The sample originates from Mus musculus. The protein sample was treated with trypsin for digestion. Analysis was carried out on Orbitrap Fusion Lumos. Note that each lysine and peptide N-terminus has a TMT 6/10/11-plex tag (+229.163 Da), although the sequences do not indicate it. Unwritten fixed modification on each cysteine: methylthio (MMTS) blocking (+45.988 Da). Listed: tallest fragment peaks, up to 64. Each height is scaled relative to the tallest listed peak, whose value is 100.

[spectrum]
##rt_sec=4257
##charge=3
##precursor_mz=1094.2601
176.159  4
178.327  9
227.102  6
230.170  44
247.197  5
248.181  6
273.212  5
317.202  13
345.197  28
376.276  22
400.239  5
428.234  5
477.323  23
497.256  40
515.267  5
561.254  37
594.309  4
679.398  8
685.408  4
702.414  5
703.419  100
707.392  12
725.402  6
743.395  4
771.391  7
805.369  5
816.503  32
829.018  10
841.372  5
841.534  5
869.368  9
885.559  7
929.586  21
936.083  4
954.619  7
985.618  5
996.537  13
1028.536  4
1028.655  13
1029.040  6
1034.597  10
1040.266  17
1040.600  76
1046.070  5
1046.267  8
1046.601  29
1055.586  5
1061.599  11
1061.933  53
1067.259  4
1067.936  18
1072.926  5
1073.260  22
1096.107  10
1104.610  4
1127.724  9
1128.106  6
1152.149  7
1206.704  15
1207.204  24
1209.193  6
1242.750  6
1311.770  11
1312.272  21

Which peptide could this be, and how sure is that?
DM[Oxidation]S[Phospho]PLPESEVTLGKDVVILPETK
ID confidence: 99%

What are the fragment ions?
376.276 [y1], 477.323 [y2], 703.419 [y4], 816.503 [y5], 929.586 [y6], 1028.655 [y7], 1127.724 [y8], 1242.750 [y9], 829.018 [y11++], 885.559 [y12++], 936.083 [y13++], 985.618 [y14++], 1206.704 [y18++], 1311.770 [y20++], 345.197 [b1], 869.368 [b5], 685.408 [y4-H2O], 400.239 [y5-NH3++], 428.234 [b2-CH4SO], 561.254 [b3-H3PO4], 771.391 [b5-H3PO4], 805.369 [b5-CH4SO], 1028.536 [b15-H3PO4++], 317.202 [a1], 841.372 [a5], 1061.599 [precursor-H3PO4+++], 1072.926 [precursor-CH4SO+++], 227.102 [internal-PE], 230.170 [tag ion], 1029.040 [b15-H3PO4++ isotope], 1207.204 [y18++ isotope], 1312.272 [y20++ isotope]

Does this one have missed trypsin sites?
Missed sites: 1, after K14.

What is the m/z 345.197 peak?
Identity of m/z 345.197: b1 - the first residue (D), charge 1+.

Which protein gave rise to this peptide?
Microtubule-associated protein 4 (Map4, P27546), residues 473 to 495.